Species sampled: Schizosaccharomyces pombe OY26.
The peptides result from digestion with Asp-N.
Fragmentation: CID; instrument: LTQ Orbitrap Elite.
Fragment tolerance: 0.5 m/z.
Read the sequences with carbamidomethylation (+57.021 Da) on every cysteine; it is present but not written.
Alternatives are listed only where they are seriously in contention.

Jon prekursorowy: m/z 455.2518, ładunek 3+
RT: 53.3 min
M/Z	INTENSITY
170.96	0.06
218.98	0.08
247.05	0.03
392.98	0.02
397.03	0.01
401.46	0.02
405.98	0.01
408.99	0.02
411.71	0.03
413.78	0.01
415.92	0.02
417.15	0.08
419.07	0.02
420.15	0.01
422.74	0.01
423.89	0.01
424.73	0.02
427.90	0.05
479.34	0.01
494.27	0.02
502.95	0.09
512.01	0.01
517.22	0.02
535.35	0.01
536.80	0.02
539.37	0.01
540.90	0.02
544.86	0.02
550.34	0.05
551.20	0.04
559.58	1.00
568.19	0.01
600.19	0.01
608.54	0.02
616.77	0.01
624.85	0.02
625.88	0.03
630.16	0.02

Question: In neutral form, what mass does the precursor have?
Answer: It comes to 1362.734 Da, via (m/z − 1.00728) × 3.

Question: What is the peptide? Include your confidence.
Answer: DMLNPKKKYNL
Est. probability: 0.99

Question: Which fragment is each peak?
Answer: 218.98 [a2], 247.05 [b2], 417.15 [y10^3+], 502.95 [y8^2+], 559.58 [y9^2+], 624.85 [y10^2+]

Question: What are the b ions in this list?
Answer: b2.

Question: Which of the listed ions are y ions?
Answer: y8, y9 and y10.

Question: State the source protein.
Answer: Pyruvate carboxylase (pyr1, Q9UUE1), residues 716 to 726.

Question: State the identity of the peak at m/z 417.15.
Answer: m/z 417.15 is identified as y10^3+, representing the last 10 residues (MLNPKKKYNL), charge 3+.